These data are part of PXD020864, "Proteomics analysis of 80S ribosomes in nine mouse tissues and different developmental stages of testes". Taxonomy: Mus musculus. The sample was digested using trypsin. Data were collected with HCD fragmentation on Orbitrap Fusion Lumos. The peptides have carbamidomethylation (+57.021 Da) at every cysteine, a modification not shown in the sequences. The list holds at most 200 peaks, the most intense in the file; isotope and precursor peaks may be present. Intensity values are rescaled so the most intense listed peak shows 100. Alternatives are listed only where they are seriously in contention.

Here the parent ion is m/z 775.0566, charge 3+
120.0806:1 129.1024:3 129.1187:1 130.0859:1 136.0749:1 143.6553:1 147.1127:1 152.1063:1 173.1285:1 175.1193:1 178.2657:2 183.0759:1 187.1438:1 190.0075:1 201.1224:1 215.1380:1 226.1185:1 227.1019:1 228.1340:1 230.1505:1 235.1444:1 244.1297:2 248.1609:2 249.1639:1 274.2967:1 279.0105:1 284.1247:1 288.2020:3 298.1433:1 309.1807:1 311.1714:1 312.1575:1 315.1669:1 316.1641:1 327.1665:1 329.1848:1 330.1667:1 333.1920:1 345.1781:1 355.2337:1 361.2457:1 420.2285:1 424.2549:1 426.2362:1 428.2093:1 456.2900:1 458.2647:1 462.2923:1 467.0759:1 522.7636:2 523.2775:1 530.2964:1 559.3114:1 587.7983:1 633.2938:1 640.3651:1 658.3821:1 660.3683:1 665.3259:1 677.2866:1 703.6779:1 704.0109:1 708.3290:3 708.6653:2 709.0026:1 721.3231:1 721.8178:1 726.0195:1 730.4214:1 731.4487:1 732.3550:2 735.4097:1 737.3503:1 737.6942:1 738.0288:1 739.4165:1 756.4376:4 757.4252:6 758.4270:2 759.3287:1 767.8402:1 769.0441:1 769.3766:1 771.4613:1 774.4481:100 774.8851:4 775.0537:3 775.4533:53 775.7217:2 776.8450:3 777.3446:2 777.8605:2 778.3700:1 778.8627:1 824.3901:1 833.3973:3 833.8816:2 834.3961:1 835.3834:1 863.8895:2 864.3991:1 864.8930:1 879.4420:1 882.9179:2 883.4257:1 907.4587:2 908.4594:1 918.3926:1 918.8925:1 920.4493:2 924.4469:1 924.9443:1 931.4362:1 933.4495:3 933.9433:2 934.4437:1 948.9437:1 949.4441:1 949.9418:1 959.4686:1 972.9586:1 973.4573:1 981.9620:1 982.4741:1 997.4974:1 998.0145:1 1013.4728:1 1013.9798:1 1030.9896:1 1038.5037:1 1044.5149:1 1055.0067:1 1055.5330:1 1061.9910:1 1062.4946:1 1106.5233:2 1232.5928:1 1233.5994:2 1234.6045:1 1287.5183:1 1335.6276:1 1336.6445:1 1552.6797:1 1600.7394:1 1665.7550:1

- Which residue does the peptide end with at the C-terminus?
  K (lysine).

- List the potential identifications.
  LTDKTVIGCSGFHGDCLTLTK
P(correct): 0.90
Not ruled out: -

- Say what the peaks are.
  - p^3+, 775.0537
- y14^2+, 776.8450
- y15^2+, 833.3973
- y1-H2O, 129.1024
- y17^2+, 933.4495
- y14^2+ isotope, 777.3446
- y2, 248.1609
- y8, 907.4587
- y16^2+, 882.9179
- y17^2+ isotope, 933.9433
- y9^2+, 522.7636
- y1, 147.1127
- p-H2O^3+ isotope, 769.3766
- y16^2+ isotope, 883.4257
- y9, 1044.5149
- b5, 559.3114
- p-H2O^3+, 769.0441
- y14, 1552.6797
- y3, 361.2457
- y17-NH3^2+, 924.9443
- y15-H2O^2+, 824.3901
- b18-H2O^2+, 972.9586
- a2, 187.1438
- y19^2+, 1055.0067
- b18-H2O^2+ isotope, 973.4573
- y8 isotope, 908.4594
- b2, 215.1380
- y19^3+ isotope, 704.0109
- y17^2+ 2nd isotope, 934.4437
- y17-H2O^2+, 924.4469
- y12, 1335.6276
- b17^2+, 931.4362
- y2-H2O, 230.1505
- b18^2+, 981.9620
- Imm-F, 120.0806
- int(TDK-H2O), 327.1665
- int(TDK), 345.1781
- b6, 658.3821
- y1-NH3, 130.0859
- y19^3+, 703.6779
- y6, 735.4097
- b7, 771.4613
- y18^2+, 997.4974
- b4, 458.2647
- y14-H2O^2+, 767.8402
- b3-H2O, 312.1575
- b6-H2O, 640.3651
- y4, 462.2923
- b3, 330.1667
- b19^2+, 1038.5037
- b14^2+, 737.3503
- y15, 1665.7550
- y2 isotope, 249.1639